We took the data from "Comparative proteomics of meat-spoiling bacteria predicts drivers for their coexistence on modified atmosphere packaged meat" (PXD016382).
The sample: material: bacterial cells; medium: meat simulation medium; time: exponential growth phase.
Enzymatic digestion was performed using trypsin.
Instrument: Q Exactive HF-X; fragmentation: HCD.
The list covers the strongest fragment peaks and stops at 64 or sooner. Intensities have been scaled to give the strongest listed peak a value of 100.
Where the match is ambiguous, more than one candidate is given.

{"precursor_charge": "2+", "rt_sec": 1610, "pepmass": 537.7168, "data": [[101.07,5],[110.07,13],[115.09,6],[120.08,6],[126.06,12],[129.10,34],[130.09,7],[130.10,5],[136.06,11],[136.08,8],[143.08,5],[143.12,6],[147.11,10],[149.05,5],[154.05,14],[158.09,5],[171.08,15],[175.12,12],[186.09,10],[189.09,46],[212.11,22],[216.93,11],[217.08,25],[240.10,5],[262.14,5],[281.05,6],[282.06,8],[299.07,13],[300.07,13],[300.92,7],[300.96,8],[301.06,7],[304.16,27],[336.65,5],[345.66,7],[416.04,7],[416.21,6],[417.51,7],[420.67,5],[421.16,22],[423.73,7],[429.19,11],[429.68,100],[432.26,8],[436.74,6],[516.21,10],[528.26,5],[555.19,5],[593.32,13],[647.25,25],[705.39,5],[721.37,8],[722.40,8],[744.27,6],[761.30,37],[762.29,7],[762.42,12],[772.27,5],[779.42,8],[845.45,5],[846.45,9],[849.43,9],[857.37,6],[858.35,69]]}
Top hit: SEPNMN(-17.03)DER
Confidence: 70%
Next best: other, probability 30%
Precursor neutral mass: 1073.419 Da
Ions assigned: [(158.09, "y1-NH3"), (175.12, "y1"), (189.09, "a2"), (212.11, "int PN"), (217.08, "b2"), (304.16, "y2"), (420.67, "y7-H2O 2+"), (421.16, "y7-NH3 2+"), (429.68, "y7 2+"), (516.21, "y4"), (555.19, "int PNMN(-17.03)D"), (647.25, "y5"), (744.27, "y6-NH3"), (761.30, "y6"), (858.35, "y7")]